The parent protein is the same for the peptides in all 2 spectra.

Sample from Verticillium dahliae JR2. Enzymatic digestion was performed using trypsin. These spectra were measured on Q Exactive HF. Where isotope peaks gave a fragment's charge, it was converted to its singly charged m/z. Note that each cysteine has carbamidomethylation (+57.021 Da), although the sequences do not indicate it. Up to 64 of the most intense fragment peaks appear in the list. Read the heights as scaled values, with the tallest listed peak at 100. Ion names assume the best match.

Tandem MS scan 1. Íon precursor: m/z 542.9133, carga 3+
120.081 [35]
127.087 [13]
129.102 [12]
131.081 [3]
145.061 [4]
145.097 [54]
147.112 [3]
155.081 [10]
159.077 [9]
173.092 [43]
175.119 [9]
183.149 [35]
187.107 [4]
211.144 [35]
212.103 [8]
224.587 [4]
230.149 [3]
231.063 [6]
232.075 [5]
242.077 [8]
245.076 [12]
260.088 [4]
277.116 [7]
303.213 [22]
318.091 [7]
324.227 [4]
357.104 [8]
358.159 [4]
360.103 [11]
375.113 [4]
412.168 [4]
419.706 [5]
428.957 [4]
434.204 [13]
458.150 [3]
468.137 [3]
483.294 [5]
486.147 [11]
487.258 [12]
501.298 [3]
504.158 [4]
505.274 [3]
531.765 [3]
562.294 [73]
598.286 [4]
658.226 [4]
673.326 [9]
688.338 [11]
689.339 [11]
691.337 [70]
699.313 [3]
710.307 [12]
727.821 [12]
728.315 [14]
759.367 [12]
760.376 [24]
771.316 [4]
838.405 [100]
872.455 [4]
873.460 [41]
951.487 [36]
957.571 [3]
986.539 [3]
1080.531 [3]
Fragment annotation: 120.08 imm F | 129.10 y1-H2O | 131.08 TG-CO internal | 145.06 GS internal | 145.10 a2 | 147.11 y1 | 155.08 b2-H2O | 159.08 TG internal | 173.09 b2 | 212.10 b3-H2O | 231.06 DD internal | 242.08 GSD-H2O internal | 245.08 DE internal | 260.09 GSD internal | 277.12 FE internal | 303.21 y2 | 318.09 SDD internal | 358.16 DEL internal | 360.10 DDE internal | 375.11 GSDD internal | 419.71 y7 2+ | 487.26 y4-H2O | 505.27 y4 | 531.77 y9-H2O 2+ | 562.29 y5 | 598.29 y10 2+ | 658.23 b7-H2O | 673.33 y6-H2O | 691.34 y6 | 699.31 y12 2+ | 727.82 y13 2+ | 771.32 b8-H2O | 838.41 y7 | 951.49 y8 | 1080.53 y9
Putative peptide: ATGSDDELFEGSDRK [confident]

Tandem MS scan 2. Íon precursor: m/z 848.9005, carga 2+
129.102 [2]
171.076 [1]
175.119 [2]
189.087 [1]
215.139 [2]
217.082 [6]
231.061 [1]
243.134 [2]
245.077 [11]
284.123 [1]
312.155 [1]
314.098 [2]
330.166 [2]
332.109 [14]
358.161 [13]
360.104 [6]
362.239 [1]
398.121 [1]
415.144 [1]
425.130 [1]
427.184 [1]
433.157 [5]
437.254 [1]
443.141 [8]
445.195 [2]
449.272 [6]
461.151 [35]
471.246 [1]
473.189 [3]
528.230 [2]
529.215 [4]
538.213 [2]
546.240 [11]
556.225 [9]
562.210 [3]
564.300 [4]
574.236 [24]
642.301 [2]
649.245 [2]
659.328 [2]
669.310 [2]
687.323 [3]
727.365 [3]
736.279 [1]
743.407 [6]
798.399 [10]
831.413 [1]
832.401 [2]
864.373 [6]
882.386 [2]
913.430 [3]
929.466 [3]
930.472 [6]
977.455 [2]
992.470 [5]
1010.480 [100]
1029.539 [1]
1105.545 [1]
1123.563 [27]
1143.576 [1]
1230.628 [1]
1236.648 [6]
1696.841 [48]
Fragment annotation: 129.10 y1-H2O | 189.09 a2 | 215.14 EI-CO internal | 217.08 b2 | 231.06 DD internal | 243.13 EI internal | 245.08 DE internal | 284.12 PDA internal | 314.10 b3-H2O | 332.11 b3 | 358.16 DEI internal | 360.10 DDE internal | 362.24 y3 | 433.16 a4 | 443.14 b4-H2O | 449.27 y4 | 461.15 b4 | 471.25 DEII internal | 473.19 DDEI internal | 546.24 a5 | 556.23 b5-H2O | 562.21 PDAYD internal | 564.30 y5 | 574.24 b5 | 649.25 PDAYDS internal | 659.33 a6 | 669.31 b6-H2O | 687.32 b6 | 727.37 y6 | 798.40 y7 | 913.43 y8 | 992.47 y9-H2O | 1010.48 y9 | 1105.55 y10-H2O | 1123.56 y10 | 1236.65 y11
Putative peptide: TDDEIIPDAYDSSKK [confident]

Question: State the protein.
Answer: Catalase-peroxidase (katG, A0A2J8CR15).

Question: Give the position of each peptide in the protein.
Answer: TDDEIIPDAYDSSKK (369-383), ATGSDDELFEGSDRK (680-694).

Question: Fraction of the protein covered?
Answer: Of 762 residues, they cover 30 (4%).